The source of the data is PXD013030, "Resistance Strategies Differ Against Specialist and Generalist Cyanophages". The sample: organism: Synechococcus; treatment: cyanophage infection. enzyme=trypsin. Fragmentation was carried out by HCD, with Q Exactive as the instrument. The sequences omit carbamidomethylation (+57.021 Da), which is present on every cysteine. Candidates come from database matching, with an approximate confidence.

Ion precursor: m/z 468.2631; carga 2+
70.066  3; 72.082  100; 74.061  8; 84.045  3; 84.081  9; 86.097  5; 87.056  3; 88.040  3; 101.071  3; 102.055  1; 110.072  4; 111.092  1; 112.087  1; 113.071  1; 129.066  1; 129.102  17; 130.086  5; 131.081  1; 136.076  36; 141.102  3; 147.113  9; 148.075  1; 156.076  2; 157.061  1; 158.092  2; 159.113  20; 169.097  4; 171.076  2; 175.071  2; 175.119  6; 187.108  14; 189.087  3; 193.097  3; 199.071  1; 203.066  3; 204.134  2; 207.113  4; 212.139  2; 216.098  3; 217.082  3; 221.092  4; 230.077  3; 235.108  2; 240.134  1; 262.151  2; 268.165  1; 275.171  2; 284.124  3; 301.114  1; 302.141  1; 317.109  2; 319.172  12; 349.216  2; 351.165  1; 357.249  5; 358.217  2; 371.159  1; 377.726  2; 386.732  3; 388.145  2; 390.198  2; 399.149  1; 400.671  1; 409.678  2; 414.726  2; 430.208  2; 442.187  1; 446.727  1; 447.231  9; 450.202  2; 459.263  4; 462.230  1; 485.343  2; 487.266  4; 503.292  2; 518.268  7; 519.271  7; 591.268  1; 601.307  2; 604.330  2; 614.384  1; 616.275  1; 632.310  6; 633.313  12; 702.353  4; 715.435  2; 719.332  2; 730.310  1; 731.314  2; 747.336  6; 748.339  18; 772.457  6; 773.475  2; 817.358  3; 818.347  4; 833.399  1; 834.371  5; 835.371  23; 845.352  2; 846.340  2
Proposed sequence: YGTEKPLK
Confidence: firm, 99%
Could also be: none in contention
Precursor mass error: -0.8 ppm; Matched intensity: 26%; Bond coverage: 6 of 7; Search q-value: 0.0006; Neutral mass: 934.512 Da; Residues the ladder does not order: P6-L7
Assignments:
  136.08 imm. Y
  129.10 y1-18
  147.11 y1
  84.08 imm. K-17
  74.06 imm. T
  772.46 y7
  130.09 y1-17
  86.10 imm. L/I
  357.25 y3
  221.09 b2
  459.26 p-18(2+)
  70.07 imm. P
  386.73 y7(2+)
  193.10 a2
  84.05 imm. E-18
  715.44 y6
  485.34 y4
  377.73 y7-18(2+)
  349.22 y6-18(2+)
  358.22 y6(2+)
  614.38 y5
  102.06 imm. E